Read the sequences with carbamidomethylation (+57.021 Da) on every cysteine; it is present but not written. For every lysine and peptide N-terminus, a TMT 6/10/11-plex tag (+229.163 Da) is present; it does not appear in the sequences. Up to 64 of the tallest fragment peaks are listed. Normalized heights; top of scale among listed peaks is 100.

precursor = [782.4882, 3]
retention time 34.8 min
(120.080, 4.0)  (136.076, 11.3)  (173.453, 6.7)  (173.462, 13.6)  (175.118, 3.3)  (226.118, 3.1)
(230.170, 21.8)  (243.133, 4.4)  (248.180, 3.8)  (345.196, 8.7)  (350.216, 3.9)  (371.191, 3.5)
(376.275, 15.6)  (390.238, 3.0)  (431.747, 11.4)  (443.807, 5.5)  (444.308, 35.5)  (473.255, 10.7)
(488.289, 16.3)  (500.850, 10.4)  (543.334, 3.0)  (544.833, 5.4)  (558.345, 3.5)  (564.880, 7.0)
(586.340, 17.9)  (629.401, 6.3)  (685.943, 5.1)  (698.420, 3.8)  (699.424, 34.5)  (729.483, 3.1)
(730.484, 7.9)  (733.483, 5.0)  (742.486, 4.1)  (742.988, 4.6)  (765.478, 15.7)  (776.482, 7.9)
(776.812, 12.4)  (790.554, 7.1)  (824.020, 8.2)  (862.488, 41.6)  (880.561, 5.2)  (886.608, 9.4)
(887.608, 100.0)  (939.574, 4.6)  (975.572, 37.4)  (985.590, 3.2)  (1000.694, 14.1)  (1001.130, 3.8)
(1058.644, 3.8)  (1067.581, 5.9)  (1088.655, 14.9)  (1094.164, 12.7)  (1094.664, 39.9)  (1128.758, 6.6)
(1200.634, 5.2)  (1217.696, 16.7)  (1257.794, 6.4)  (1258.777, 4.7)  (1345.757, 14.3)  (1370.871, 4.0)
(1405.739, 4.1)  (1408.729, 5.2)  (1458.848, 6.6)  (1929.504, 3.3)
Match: DQLIYLLEQLPGKK
Assignment confidence: confident
Elemental formula: C101[13C]12H188N21[15N]3O28 | Calculated monoisotopic mass: 2344.4339 Da | Bonds covered: 12 of 13 | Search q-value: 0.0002 | Precursor neutral mass: 2344.443 Da
Identified fragments: y(4) (887.608); b(5) (862.488); b(6) (975.572); y(4)++ (444.308); b(4) (699.424); tag ion (230.170); b(3) (586.340); b(8) (1217.696); y(1) (376.275); b(7) (1088.655); b(9) (1345.757); y(5) (1000.694); precursor-NH3+++ (776.812); imm(Y) (136.076); b(2) (473.255); y(5)++ (500.850); b(1) (345.196); y(10)++ (824.020); precursor-H2O+++ (776.482); y(3) (790.554); y(6)++ (564.880); b(10) (1458.848); y(6) (1128.758); y(7) (1257.794); y(7)++ (629.401); y(11)++ (880.561); y(8)++ (685.943); y(9)-H2O++ (733.483); y(9)++ isotope (742.988); LE internal (243.133); y(9)++ (742.486); y(8) (1370.871); y(13)++ (1001.130); a(3) (558.345); LEQ internal (371.191); b(13)++ (985.590); LIY internal (390.238)

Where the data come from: Organism(s): Homo sapiens. Sample details: material: sperm from semen; clinical group: normal. The digesting enzyme was trypsin. Instrument: Orbitrap Fusion (fragmentation by HCD).